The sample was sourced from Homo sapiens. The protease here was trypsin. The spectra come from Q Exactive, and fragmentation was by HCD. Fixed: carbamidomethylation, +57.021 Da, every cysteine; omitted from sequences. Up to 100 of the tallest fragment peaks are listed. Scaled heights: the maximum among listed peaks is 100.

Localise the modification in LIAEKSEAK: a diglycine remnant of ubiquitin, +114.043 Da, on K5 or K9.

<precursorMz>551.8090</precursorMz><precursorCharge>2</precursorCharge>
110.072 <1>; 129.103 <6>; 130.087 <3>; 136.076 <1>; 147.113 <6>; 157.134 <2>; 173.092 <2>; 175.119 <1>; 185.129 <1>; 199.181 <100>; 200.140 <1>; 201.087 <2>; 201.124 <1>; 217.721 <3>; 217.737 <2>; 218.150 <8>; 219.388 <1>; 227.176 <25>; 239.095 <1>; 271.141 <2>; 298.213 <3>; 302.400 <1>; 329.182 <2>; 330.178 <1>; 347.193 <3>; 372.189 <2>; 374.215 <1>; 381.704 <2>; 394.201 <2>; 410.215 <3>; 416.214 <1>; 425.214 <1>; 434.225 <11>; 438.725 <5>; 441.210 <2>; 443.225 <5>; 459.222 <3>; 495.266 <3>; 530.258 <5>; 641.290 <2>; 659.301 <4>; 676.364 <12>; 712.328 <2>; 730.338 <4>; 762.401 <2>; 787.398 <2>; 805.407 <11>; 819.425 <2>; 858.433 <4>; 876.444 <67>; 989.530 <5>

Compatible with y1 at 147.113, y2 at 218.150 and y4 at 434.225: K5. Not compatible: K9. The location is K5: LIAEK(gg)SEAK.

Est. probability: 0.99
Ions assigned: [(129.10, "y1-H2O"), (130.09, "y1-NH3"), (147.11, "y1"), (157.13, "internal IA-CO"), (173.09, "internal AE-CO"), (185.13, "internal IA"), (199.18, "a2"), (200.14, "y2-H2O"), (201.09, "internal AE"), (201.12, "y2-NH3"), (218.15, "y2"), (227.18, "b2"), (298.21, "b3"), (329.18, "y3-H2O"), (330.18, "internal K(gg)S"), (347.19, "y3"), (372.19, "internal EK(gg)"), (394.20, "y6-H2O++"), (416.21, "y4-H2O"), (425.21, "internal AEK(gg)-H2O"), (434.23, "y4"), (438.73, "y7++"), (441.21, "internal EK(gg)S-H2O"), (443.23, "internal AEK(gg)"), (459.22, "internal EK(gg)S"), (495.27, "y8++"), (530.26, "internal AEK(gg)S"), (676.36, "y5"), (787.40, "y6-H2O"), (805.41, "y6"), (858.43, "y7-H2O"), (876.44, "y7"), (989.53, "y8")]